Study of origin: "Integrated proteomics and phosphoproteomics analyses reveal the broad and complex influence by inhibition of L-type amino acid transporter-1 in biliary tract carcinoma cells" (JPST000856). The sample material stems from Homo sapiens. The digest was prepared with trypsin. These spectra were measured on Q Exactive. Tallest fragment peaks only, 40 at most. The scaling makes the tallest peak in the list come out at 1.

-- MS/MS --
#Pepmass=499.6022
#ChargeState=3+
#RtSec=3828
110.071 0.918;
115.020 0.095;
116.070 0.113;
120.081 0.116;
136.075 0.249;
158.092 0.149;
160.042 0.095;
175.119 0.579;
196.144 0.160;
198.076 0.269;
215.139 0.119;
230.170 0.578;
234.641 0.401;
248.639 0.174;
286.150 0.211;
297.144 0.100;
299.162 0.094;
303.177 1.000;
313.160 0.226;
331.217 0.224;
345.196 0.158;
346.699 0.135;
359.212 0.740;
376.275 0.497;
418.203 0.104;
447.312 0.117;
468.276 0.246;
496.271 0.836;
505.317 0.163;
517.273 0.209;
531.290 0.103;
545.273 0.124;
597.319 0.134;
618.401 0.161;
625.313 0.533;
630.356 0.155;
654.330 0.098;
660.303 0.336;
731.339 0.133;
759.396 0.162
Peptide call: (tmt)-EHEIEVIDQR
Posterior probability: 99%
Alternative assignments: none
Theoretical neutral mass: 1495.7834 Da | Precursor error: +0.9 ppm | Bond coverage: 9 of 9 | Measured neutral mass: 1495.785 Da | Residues whose order the peaks leave open: none
Matched peaks: 110.07 [imm(H)]; 158.09 [y1-17]; 175.12 [y1]; 230.17 [whole tag]; 248.64 [b2(2+)]; 286.15 [y2-17]; 303.18 [y2]; 313.16 [b3(2+)]; 331.22 [a1]; 359.21 [b1]; 418.20 [y3]; 468.28 [a2]; 496.27 [b2]; 531.29 [y4]; 597.32 [a3]; 625.31 [b3]; 630.36 [y5]; 759.40 [y6]